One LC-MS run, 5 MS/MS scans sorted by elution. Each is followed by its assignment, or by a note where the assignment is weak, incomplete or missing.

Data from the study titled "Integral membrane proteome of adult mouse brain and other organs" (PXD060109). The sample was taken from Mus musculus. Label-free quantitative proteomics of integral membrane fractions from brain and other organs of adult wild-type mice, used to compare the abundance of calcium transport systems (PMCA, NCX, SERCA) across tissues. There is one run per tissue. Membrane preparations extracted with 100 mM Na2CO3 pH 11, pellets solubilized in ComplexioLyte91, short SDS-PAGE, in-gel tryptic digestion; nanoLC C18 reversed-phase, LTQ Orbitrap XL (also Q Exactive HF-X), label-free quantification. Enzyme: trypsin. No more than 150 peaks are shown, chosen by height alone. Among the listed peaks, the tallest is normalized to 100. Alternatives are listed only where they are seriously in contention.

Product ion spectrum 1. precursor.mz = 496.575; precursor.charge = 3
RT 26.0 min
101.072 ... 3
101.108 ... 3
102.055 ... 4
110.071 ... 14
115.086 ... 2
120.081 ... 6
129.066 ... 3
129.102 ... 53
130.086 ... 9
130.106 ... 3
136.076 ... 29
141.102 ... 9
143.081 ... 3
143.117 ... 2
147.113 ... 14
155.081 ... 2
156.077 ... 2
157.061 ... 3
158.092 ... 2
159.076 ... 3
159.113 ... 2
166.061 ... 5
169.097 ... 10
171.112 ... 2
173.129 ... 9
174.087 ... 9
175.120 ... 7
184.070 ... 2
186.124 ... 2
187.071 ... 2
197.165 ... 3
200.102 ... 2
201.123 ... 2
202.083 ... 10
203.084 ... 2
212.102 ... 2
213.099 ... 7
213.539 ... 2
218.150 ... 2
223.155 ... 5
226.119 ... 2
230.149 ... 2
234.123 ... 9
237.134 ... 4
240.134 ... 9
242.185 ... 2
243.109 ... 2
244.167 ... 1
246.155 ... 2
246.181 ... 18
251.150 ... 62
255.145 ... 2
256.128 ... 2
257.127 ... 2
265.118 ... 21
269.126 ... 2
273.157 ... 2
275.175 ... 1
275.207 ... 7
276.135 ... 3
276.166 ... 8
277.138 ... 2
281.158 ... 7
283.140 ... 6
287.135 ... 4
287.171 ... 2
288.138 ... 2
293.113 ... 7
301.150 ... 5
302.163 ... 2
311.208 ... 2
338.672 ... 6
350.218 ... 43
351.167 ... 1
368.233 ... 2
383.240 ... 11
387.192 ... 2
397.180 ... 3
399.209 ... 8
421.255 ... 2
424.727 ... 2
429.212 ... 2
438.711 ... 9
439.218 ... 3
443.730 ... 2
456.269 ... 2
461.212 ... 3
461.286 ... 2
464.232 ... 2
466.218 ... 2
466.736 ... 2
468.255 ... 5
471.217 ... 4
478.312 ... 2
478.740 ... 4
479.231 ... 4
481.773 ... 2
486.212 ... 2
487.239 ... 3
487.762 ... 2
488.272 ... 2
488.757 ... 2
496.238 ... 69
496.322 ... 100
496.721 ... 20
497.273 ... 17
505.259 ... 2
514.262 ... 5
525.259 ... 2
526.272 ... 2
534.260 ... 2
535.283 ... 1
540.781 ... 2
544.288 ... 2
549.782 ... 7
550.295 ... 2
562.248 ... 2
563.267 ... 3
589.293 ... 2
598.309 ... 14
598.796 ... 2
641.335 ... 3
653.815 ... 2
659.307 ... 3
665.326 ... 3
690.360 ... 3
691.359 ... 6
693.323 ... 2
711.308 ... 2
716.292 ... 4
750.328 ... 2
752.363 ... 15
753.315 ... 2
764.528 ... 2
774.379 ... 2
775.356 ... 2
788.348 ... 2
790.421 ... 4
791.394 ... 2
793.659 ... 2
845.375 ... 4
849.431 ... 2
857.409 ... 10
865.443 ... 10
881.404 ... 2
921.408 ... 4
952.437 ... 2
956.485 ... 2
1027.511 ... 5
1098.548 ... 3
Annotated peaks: 129.102 y(1)-18, 136.076 imm(Y), 265.118 a(2), 752.363 y(6)-18, 110.071 imm(H), 147.113 y(1), 598.309 y(11)^2, 857.409 y(7), 240.134 internal-PAA, 130.086 y(1)-17, 399.209 y(11)^3, 275.207 y(2), 293.113 b(2), 549.782 y(10)^2, 301.150 internal-GDK, 1027.511 y(9), 514.262 y(9)^2, 102.055 imm(E), 478.740 y(8)^2, 1098.548 y(10), 130.106 y(1)-18 M+1, 461.212 b(4), 101.108 imm(K), 641.335 y(5), 589.293 y(11)-18^2, 956.485 y(8), 429.212 y(7)^2, 505.259 y(9)-18^2, 653.815 y(12)-18^2, 540.781 y(10)-18^2
Best hit: YEPAAVSEH[+57.0215]GDKK - 0.60; else YEPAAVSEHGD[+57.0215]KK - 0.10
The fragments leave the site open.

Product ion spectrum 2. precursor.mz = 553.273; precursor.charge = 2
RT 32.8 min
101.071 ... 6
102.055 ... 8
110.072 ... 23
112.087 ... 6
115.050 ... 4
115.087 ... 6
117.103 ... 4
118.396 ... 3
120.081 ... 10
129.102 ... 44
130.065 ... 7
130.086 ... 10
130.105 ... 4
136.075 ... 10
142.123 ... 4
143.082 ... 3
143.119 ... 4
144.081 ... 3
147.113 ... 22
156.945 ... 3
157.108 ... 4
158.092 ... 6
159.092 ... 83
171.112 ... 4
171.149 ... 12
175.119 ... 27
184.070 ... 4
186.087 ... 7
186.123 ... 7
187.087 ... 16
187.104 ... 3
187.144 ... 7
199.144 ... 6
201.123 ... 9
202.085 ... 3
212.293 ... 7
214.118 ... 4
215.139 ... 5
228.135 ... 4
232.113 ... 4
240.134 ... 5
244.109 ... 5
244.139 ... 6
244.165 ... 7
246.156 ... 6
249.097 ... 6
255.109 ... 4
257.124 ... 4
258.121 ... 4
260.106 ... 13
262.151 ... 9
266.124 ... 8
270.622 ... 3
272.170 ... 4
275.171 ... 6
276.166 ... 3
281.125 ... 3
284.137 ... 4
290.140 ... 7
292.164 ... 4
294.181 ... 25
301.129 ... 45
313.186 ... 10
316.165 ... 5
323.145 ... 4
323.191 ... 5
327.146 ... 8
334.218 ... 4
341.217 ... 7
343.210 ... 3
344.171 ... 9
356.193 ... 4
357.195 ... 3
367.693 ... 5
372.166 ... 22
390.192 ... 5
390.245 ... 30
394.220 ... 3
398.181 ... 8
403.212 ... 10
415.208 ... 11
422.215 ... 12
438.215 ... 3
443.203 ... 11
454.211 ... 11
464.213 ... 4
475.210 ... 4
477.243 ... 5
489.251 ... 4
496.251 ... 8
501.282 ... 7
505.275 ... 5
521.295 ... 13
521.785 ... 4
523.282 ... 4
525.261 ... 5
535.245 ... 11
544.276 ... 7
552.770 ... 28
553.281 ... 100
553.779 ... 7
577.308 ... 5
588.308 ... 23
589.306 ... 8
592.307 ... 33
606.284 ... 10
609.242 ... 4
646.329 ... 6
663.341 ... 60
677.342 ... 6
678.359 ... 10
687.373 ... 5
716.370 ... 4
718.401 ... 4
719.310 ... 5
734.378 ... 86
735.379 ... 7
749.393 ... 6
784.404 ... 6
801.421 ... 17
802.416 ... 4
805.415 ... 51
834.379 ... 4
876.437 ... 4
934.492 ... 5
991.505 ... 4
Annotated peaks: 734.378 y(7), 159.092 imm(W), 663.341 y(6), 805.415 y(8), 301.129 b(3), 129.102 y(1)-18, 592.307 y(5), 390.245 y(3), 147.113 y(1), 372.166 b(4), 415.208 a(5), 443.203 b(5), 403.212 y(8)^2, 130.086 y(1)-17, 344.171 a(4), 496.251 y(9)^2, 735.379 y(7) M+1, 244.139 internal-SR, 112.087 imm(R-17), 115.087 internal-AA-28, 505.275 y(4), 367.693 y(7)^2, 244.109 internal-GW, 258.121 internal-WA, 716.370 y(7)-18, 115.050 b(2), 214.118 internal-AAA, 130.105 y(1)-18 M+1, 143.082 internal-AA
Best hit: GGWAAASDSRK - 0.99
Calculated mass: 1104.5312 Da
Matched intensity: 44%
Stretches of unproven order: S9-R10

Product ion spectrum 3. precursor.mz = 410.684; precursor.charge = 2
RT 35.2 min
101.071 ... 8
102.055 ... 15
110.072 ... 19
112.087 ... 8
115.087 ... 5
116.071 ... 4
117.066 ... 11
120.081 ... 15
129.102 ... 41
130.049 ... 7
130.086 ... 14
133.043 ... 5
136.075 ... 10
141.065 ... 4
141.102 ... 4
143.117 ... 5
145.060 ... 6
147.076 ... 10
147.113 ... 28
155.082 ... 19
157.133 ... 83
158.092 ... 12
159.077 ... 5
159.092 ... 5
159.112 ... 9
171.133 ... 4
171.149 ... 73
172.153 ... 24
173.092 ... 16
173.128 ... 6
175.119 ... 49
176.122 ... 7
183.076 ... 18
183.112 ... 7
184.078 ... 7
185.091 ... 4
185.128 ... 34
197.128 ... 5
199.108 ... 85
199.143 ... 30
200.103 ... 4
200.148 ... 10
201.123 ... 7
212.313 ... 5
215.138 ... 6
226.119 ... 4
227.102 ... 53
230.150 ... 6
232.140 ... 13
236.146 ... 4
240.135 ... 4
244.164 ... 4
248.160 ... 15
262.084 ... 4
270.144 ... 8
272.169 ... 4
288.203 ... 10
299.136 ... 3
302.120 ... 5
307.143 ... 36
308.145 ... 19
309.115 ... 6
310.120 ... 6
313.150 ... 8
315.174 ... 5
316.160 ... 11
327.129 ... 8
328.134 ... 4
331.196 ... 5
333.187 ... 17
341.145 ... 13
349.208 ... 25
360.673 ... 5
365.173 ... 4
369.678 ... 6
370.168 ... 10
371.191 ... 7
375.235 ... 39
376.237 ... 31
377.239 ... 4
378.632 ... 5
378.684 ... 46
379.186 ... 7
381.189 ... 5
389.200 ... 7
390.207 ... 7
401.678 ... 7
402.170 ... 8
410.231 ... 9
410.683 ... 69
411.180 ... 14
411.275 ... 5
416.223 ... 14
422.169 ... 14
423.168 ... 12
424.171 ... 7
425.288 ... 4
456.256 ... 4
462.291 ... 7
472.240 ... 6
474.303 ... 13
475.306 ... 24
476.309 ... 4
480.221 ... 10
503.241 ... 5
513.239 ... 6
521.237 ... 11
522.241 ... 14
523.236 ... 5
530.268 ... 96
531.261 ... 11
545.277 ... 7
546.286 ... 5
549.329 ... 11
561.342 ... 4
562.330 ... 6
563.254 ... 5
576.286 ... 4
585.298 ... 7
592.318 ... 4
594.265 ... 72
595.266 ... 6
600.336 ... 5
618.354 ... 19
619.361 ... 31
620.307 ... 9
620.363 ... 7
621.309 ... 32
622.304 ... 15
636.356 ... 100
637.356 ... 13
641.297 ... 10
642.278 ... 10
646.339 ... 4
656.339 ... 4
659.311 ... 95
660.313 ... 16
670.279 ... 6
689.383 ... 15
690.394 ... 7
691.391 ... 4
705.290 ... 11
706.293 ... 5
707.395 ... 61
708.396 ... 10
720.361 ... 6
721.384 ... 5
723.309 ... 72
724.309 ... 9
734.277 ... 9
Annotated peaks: 530.268 y(5)-64, 659.311 y(6)-64, 199.108 a(2), 723.309 y(6), 594.265 y(5), 410.683 precursor^2, 227.102 b(2), 175.119 y(1), 378.684 precursor-64^2, 333.187 y(3), 660.313 y(6)-64 M+1, 102.055 imm(E), 416.223 y(4)-64, 232.140 y(2), 341.145 b(3), 158.092 y(1)-17, 316.160 y(3)-17, 705.290 y(6)-18, 480.221 y(4), 724.309 y(6) M+1, 112.087 imm(R-17), 402.170 precursor-17^2, 313.150 a(3), 176.122 y(1) M+1, 379.186 precursor-64^2 M+1, 401.678 precursor-18^2, 595.266 y(5) M+1, 706.293 y(6)-18 M+1, 315.174 y(3)-18
Best hit: PENM[+15.9949]TGR - 0.99
Calculated mass: 819.3545 Da
Matched intensity: 36%
Stretches of unproven order: none

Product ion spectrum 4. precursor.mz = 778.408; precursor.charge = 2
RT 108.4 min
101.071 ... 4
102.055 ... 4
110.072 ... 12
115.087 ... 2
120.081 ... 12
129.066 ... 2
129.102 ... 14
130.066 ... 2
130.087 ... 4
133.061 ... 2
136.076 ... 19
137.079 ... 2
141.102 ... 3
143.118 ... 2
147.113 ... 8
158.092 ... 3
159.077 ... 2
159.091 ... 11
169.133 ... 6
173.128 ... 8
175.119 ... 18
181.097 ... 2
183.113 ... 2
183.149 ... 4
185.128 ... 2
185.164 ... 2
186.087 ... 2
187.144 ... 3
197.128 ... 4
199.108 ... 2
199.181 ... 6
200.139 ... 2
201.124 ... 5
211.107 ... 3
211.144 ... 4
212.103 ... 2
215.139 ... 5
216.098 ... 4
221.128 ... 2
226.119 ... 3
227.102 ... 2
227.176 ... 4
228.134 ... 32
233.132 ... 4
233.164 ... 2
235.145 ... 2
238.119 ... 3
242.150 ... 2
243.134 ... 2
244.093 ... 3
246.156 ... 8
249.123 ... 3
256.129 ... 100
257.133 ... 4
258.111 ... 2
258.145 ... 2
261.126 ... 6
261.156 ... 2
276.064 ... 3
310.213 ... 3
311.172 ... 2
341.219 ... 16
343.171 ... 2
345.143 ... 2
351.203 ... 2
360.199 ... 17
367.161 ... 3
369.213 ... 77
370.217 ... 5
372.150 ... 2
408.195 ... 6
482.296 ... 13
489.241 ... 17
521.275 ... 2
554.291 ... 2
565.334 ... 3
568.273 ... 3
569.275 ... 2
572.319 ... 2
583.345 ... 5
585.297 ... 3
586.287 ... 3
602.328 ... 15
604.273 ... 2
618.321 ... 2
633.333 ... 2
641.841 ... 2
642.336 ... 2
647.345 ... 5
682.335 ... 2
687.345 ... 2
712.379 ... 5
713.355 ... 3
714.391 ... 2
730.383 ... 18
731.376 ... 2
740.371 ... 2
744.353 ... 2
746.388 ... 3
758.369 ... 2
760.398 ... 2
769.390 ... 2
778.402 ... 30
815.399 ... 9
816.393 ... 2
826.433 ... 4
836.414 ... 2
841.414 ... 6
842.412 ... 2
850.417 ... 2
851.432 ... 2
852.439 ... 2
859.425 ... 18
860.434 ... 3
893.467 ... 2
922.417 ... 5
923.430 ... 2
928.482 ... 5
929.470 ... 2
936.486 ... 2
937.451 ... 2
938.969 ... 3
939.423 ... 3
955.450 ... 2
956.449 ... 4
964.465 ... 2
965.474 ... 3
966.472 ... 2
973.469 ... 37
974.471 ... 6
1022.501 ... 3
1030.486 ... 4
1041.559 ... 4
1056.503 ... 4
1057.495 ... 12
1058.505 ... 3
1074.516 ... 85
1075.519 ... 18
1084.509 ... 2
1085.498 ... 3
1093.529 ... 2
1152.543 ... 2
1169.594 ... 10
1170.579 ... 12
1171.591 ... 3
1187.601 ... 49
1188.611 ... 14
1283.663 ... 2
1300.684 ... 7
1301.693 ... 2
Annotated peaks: 256.129 b(2), 1074.516 y(9), 369.213 b(3), 1187.601 y(10), 973.469 y(8), 228.134 a(2), 778.402 precursor^2, 1075.519 y(9) M+1, 730.383 y(6), 175.119 y(1), 859.425 y(7), 360.199 y(3), 489.241 y(4), 341.219 a(3), 602.328 y(5), 1188.611 y(10) M+1, 482.296 b(4), 1057.495 y(9)-17, 1170.579 y(10)-17, 1169.594 y(10)-18, 246.156 y(2), 1300.684 y(11), 974.471 y(8) M+1, 199.181 internal-IL-28, 841.414 y(7)-18, 370.217 b(3) M+1, 215.139 internal-LT, 583.345 b(5), 712.379 y(6)-18, 956.449 y(8)-17, 216.098 internal-TN, 1056.503 y(9)-18, 227.176 internal-IL, 826.433 b(7), 197.128 internal-LT-18, 257.133 b(2) M+1, 102.055 imm(E), 101.071 imm(Q), 585.297 y(5)-17, 565.334 b(5)-18, 1058.505 y(9)-17 M+1, 713.355 y(6)-17, 244.093 internal-NE, 860.434 y(7) M+1, 158.092 y(1)-17, 1171.591 y(10)-17 M+1, 238.119 b(2)-18, 187.144 internal-LT-28, 1301.693 y(11) M+1, 372.150 internal-NEQ, 842.412 y(7)-18 M+1, 351.203 b(3)-18, 186.087 internal-NA, 641.841 y(11)-18^2, 242.150 internal-QL, 1283.663 y(11)-17, 955.450 y(8)-18, 343.171 y(3)-17, 243.134 internal-LE, 345.143 internal-TNE, 936.486 b(8)-18
Best hit: [+27.9949]-NILLTNEQLENAR - 0.90
Calculated mass: 1554.8002 Da
Matched intensity: 72%
Stretches of unproven order: N1-I2

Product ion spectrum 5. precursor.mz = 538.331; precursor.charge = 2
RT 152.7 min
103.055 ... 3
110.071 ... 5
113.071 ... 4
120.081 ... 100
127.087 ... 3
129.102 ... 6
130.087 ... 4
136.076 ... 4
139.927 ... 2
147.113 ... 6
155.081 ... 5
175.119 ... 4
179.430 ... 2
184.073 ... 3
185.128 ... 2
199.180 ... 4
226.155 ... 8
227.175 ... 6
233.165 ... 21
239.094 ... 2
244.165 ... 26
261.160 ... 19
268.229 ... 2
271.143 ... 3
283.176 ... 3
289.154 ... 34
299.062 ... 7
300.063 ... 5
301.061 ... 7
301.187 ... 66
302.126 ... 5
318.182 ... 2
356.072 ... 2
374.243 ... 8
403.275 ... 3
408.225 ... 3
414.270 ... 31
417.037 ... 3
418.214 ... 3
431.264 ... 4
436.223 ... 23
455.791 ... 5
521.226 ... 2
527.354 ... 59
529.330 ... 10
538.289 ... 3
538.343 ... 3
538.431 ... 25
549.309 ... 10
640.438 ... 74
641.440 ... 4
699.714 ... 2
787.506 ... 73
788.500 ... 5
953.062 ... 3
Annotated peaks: 120.081 imm(F), 640.438 y(6), 787.506 y(7), 301.187 y(3), 527.354 y(5), 289.154 b(2), 414.270 y(4), 244.165 y(2), 436.223 b(3), 261.160 a(2), 529.330 precursor-18^2, 549.309 b(4), 226.155 y(2)-18, 374.243 internal-LFI, 147.113 y(1), 129.102 y(1)-18, 227.175 internal-IL, 155.081 internal-GP, 641.440 y(6) M+1, 199.180 internal-IL-28, 130.087 y(1)-17, 127.087 internal-GP-28, 283.176 y(3)-18, 408.225 a(3), 418.214 b(3)-18, 271.143 b(2)-18
Best hit: [+27.9949]-FLFILLGPK - 0.80